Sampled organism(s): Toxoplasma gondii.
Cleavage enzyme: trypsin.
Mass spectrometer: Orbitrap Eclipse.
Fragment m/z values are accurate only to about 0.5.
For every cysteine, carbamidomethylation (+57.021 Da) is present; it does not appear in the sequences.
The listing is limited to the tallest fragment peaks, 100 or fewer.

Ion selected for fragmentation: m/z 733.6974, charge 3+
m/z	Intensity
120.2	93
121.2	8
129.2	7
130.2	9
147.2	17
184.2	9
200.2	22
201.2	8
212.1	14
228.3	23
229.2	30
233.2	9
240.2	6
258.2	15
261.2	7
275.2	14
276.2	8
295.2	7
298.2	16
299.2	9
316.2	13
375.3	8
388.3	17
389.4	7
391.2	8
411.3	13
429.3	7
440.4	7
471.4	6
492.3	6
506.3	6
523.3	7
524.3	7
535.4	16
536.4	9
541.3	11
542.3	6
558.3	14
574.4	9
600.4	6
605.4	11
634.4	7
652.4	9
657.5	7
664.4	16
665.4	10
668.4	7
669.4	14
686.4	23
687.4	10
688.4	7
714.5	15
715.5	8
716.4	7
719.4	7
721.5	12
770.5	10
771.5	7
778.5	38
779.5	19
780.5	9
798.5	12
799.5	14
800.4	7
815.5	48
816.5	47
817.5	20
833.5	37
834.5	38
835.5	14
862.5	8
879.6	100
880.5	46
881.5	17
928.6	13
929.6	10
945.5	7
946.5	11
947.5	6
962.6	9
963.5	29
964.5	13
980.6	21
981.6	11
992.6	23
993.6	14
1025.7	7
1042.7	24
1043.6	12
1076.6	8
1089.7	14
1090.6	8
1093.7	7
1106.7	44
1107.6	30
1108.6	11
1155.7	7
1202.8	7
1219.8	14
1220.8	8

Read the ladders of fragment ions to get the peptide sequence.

In neutral form, the 3+ precursor at m/z 733.6974 has a mass of 2198.070 Da.

y ions: C-terminus first, starting mass water plus a proton (19.018):
y1 147.2: +128.2 = K/Q
y2 275.2: +128.0 = K/Q
y3 388.3: +113.1 = L/I
y4 535.4: +147.1 = a gap consistent with F, or M(+15.99)
y5 664.4: +129.0 = E
y6 778.5: +114.1 = N
y7 879.6: +101.1 = T
y8 992.6: +113.0 = L/I
y9 1106.7: +114.1 = N
y10 1219.8: +113.1 = L/I
Remainder from the last y ion to MH+: 979.3 = residues not identified by this step

Starting from a proton (1.007), the b series reads from the N-terminus:
b2 229.2: +228.2 = possibly D + L/I, or E + V, or M + P, or N + N (order not shown)
b3 316.2: +87.0 = S
b4 429.3: +113.1 = L/I
b5 558.3: +129.0 = E
b6 686.4: +128.1 = K/Q
b7 833.5: +147.1 = F
b8 980.6: +147.1 = F
b9 1093.7: +113.1 = L/I

Result: [228.2 Da]SLE(K/Q)FFLNLTNE[147.1 Da]L(K/Q)(K/Q), incomplete where a mass is shown. Mass does not tell L from I, so L stands for either.

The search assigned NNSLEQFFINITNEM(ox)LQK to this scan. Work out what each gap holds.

NN weighs 228.086, for the gap of 228.2.
M(ox) weighs 147.035, for the gap of 147.1.
The whole peptide comes to 2198.068 Da, against 2198.070 measured.

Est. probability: 99%
Peak identities:
| m/z | ion |
|---|---|
| 120.2 | imm. F |
| 129.2 | y1-H2O |
| 130.2 | y1-NH3 |
| 147.2 | y1 |
| 212.1 | b2-NH3 |
| 229.2 | b2 |
| 258.2 | y2-NH3 |
| 275.2 | y2 |
| 298.2 | b3-H2O |
| 316.2 | b3 |
| 388.3 | y3 |
| 411.3 | b4-H2O |
| 429.3 | b4 |
| 440.4 | y7++ |
| 535.4 | y4 |
| 541.3 | b5-NH3 |
| 558.3 | b5 |
| 664.4 | y5 |
| 668.4 | b6-H2O |
| 686.4 | b6 |
| 687.4 | b6 iso1 |
| 778.5 | y6 |
| 779.5 | y6 iso1 |
| 815.5 | b7-H2O |
| 833.5 | b7 |
| 862.5 | y7-NH3 |
| 879.6 | y7 |
| 880.5 | y7 iso1 |
| 980.6 | b8 |
| 981.6 | b8 iso1 |
| 992.6 | y8 |
| 993.6 | y8 iso1 |
| 1076.6 | b9-NH3 |
| 1089.7 | y9-NH3 |
| 1090.6 | y9-NH3 iso1 |
| 1093.7 | b9 |
| 1106.7 | y9 |
| 1107.6 | y9 iso1 |
| 1219.8 | y10 |
| 1220.8 | y10 iso1 |